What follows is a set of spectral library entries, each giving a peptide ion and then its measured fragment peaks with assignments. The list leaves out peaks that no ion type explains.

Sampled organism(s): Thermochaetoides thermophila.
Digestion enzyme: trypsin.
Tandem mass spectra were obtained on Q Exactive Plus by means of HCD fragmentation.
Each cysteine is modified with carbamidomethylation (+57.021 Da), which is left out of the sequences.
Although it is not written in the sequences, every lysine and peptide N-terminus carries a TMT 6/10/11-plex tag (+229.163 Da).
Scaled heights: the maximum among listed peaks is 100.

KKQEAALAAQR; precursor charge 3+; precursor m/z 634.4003
[175.118,100] <y1>
[230.169,77] <cleaved tag>
[536.875,14] <b3 2+>
[601.397,52] <b4 2+>
[628.393,26] <precursor-H2O 3+>
[628.726,72] <precursor-NH3 3+>
[636.914,24] <b5 2+>
[672.432,28] <b6 2+>
[700.405,29] <y7>
[728.973,40] <b7 2+>
[764.493,78] <b8 2+>
[800.014,49] <b9 2+>
[829.450,14] <y8>
[864.037,51] <b10 2+>
Confidence: 0.99

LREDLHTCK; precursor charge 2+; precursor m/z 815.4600
[230.170,51] <cleaved tag>
[376.275,13] <y1>
[536.305,8] <y2>
[628.397,6] <b3>
[637.350,9] <y3>
[726.398,8] <b4-NH3>
[743.425,50] <b4>
[774.410,10] <y4>
[806.455,26] <precursor-H2O 2+>
[806.948,100] <precursor-NH3 2+>
[887.496,30] <y5>
[1002.511,9] <y6>
Confidence: 0.99

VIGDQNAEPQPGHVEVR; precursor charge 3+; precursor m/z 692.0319
[102.055,3] <imm(E)>
[110.071,2] <imm(H)>
[175.118,4] <y1>
[198.123,7] <internal PQ-CO>
[201.086,3] <internal AE>
[226.118,19] <internal PQ>
[230.170,4] <cleaved tag>
[243.108,2] <internal QN>
[274.186,12] <y2>
[292.140,3] <internal PGH>
[301.242,2] <a1>
[320.181,5] <y5 2+>
[329.238,11] <b1>
[397.218,15] <y7 2+>
[403.229,4] <y3>
[442.321,21] <b2>
[452.242,3] <y8-H2O 2+>
[452.735,4] <y8-NH3 2+>
[499.343,11] <b3>
[502.297,5] <y4>
[509.773,7] <y9 2+>
[520.249,3] <internal PGHVE>
[565.289,3] <y10-H2O 2+>
[614.370,40] <b4>
[619.318,3] <internal PGHVEV>
[639.356,5] <y5>
[696.377,8] <y6>
[714.433,2] <a5>
[742.428,44] <b5>
[776.404,5] <y7-NH3>
[793.430,100] <y7>
[828.478,2] <a6>
[839.443,3] <b6-NH3>
[856.472,26] <b6>
[899.514,5] <a7>
[904.463,5] <y8-NH3>
[921.489,6] <y8>
[927.508,20] <b7>
[1001.515,5] <y9-NH3>
[1018.541,98] <y9>
[1028.556,8] <a8>
[1039.526,4] <b8-NH3>
[1056.550,38] <b8>
[1129.573,2] <y10-H2O>
[1147.584,7] <y10>
[1218.619,3] <y11>
[1281.662,3] <b10>
Confidence: 0.99